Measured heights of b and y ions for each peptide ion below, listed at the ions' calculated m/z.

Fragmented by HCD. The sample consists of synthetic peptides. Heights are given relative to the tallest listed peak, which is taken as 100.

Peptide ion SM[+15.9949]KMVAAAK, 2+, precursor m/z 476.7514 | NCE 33
147.113	100	y(1)
218.150	41	y(2)
230.150	3	y(5)++
235.075	19	b(2)
289.187	27	y(3)
359.718	10	y(7)++
360.224	39	y(4)
433.235	21	y(8)++
459.293	34	y(5)
494.210	9	b(4)
590.333	40	y(6)
593.279	10	b(5)
664.316	12	b(6)
718.428	38	y(7)
735.353	10	b(7)

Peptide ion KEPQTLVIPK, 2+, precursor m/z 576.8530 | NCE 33
147.113	9	y(1)
244.166	100	y(2)
258.145	11	b(2)
349.198	2	b(6)++
355.198	1	b(3)
357.250	10	y(3)
398.732	1	b(7)++
448.284	47	y(8)++
455.274	1	b(8)++
456.318	3	y(4)
483.256	1	b(4)
512.805	1	y(9)++
569.402	2	y(5)
584.304	2	b(5)
670.450	8	y(6)
697.388	5	b(6)
796.456	14	b(7)
798.508	4	y(7)
895.561	51	y(8)
909.540	24	b(8)
1006.593	1	b(9)
1024.604	7	y(9)

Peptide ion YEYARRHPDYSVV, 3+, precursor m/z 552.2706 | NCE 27
118.086	29	y(1)
217.155	4	y(2)
293.113	1	b(2)
488.741	2	b(7)++
537.267	1	b(8)++
594.781	15	b(9)++
600.318	1	y(10)++
676.313	8	b(10)++
679.330	1	y(6)
681.849	4	y(11)++
719.829	76	b(11)++
746.371	4	y(12)++
769.363	100	b(12)++
839.416	1	b(6)

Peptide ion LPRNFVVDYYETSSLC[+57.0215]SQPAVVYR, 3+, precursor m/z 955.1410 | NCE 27
175.119	10	y(1)
338.182	19	y(2)
352.708	5	y(6)++
437.251	47	y(3)
460.253	1	y(8)++
471.264	6	b(8)++
536.319	10	y(4)
540.269	5	y(9)++
552.795	3	b(9)++
596.811	2	y(10)++
607.356	7	y(5)
628.357	2	b(5)
634.327	4	b(10)++
698.848	13	b(11)++
704.409	100	y(6)
727.425	11	b(6)
734.367	4	y(13)++
749.372	7	b(12)++
792.888	2	b(13)++
826.493	20	b(7)
832.468	18	y(7)
836.404	2	b(14)++
892.946	2	b(15)++
919.500	43	y(8)
941.520	24	b(8)
972.962	2	b(16)++
1016.478	3	b(17)++
1079.530	64	y(9)
1104.584	20	b(9)
1192.614	20	y(10)
1263.620	1	b(22)++
1267.647	10	b(10)
1279.646	17	y(11)
1366.678	15	y(12)
1396.690	12	b(11)
1467.726	9	y(13)
1497.737	5	b(12)
1584.769	3	b(13)
1596.769	4	y(14)
1671.801	2	b(14)
1784.885	4	b(15)

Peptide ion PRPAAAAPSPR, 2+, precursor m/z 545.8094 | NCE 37
175.119	7	y(1)
254.161	58	b(2)
272.172	4	y(2)
318.185	2	b(7)++
359.204	1	y(3)
366.711	1	b(8)++
419.233	5	y(9)++
422.251	1	b(4)
456.257	6	y(4)
493.288	1	b(5)
497.283	6	y(10)++
527.294	4	y(5)
564.325	4	b(6)
598.331	4	y(6)
635.362	15	b(7)
669.368	7	y(7)
740.405	4	y(8)
819.447	9	b(9)
837.458	100	y(9)

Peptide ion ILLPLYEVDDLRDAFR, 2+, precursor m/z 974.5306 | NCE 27
175.119	25	y(1)
227.175	43	b(2)
322.187	5	y(2)
340.259	6	b(3)
393.224	64	y(3)
437.312	6	b(4)
508.251	10	y(4)
550.396	5	b(5)
553.783	8	y(9)++
699.836	5	y(11)++
713.460	7	b(6)
777.437	59	y(6)
804.904	100	y(13)++
842.502	6	b(7)
861.446	29	y(14)++
892.464	46	y(7)
917.989	8	y(15)++
941.571	6	b(8)
1007.490	7	y(8)
1056.598	16	b(9)
1106.559	6	y(9)
1171.625	16	b(10)
1235.601	3	y(10)
1398.665	3	y(11)
1440.810	4	b(12)
1555.837	37	b(13)
1608.802	13	y(13)
1773.942	8	b(15)

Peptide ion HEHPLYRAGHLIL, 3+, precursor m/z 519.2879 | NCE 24
132.102	20	y(1)
245.186	17	y(2)
267.109	12	b(2)
358.270	2	y(3)
404.168	3	b(3)
531.267	2	b(9)++
576.848	4	y(10)++
599.797	71	b(10)++
645.378	10	y(11)++
656.339	100	b(11)++
709.899	4	y(12)++
712.881	10	b(12)++
1152.689	2	y(10)

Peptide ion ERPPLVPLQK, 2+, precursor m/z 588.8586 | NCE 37
147.113	18	y(1)
275.171	14	y(2)
286.151	21	b(2)
297.174	1	b(5)++
346.708	5	b(6)++
383.204	2	b(3)
388.255	5	y(3)
395.235	13	b(7)++
397.760	1	y(7)++
446.287	3	y(8)++
451.777	1	b(8)++
485.308	32	y(4)
524.337	2	y(9)++
584.377	2	y(5)
593.341	29	b(5)
692.409	100	b(6)
697.461	1	y(6)
789.462	2	b(7)
794.513	2	y(7)
891.566	12	y(8)
902.546	34	b(8)
1030.604	13	b(9)

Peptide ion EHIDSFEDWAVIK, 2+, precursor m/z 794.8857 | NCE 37
147.113	42	y(1)
260.197	26	y(2)
267.109	100	b(2)
359.265	11	y(3)
380.193	17	b(3)
430.302	11	y(4)
582.252	6	b(5)
616.382	6	y(5)
860.451	25	y(7)
973.390	18	b(8)
1209.579	9	y(10)
1230.506	11	b(10)